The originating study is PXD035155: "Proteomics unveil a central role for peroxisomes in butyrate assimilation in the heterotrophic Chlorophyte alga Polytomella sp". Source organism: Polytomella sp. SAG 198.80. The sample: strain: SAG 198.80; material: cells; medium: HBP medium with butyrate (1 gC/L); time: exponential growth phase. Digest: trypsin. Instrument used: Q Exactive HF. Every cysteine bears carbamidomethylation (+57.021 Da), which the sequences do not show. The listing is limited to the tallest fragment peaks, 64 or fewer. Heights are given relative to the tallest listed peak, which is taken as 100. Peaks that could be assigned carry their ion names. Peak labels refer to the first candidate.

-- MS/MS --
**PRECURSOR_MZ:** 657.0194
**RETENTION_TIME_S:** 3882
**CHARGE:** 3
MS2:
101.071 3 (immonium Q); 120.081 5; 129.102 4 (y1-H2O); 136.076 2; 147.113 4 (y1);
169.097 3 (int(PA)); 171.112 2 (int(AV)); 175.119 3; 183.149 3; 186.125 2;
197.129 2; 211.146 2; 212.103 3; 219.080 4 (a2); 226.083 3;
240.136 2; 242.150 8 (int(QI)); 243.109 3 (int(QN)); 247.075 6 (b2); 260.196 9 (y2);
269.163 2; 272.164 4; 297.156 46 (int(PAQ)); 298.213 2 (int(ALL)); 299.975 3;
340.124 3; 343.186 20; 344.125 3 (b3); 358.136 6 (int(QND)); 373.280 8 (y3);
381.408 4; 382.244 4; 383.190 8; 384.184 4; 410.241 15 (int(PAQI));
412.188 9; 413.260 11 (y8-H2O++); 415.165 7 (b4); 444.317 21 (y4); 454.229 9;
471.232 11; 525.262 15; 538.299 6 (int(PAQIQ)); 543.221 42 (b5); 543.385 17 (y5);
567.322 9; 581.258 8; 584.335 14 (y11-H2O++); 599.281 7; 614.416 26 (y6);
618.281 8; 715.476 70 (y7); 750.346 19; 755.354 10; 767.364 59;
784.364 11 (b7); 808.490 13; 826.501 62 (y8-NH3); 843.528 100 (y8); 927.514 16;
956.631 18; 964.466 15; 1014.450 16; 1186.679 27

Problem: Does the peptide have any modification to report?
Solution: The answer is no.

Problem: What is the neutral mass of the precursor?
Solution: The calculation (m/z − 1.00728) × 3 returns 1968.036 Da.

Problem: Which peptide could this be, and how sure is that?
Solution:
1) MDPAQIQNDIQTAVALLK (0.99)

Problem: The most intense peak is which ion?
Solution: That's y8 at m/z 843.528, in other words the last 8 residues (QTAVALLK), charge 1+.

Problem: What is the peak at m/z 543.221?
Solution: The ion observed at m/z 543.221 is b5. It represents the first 5 residues (MDPAQ), charge 1+.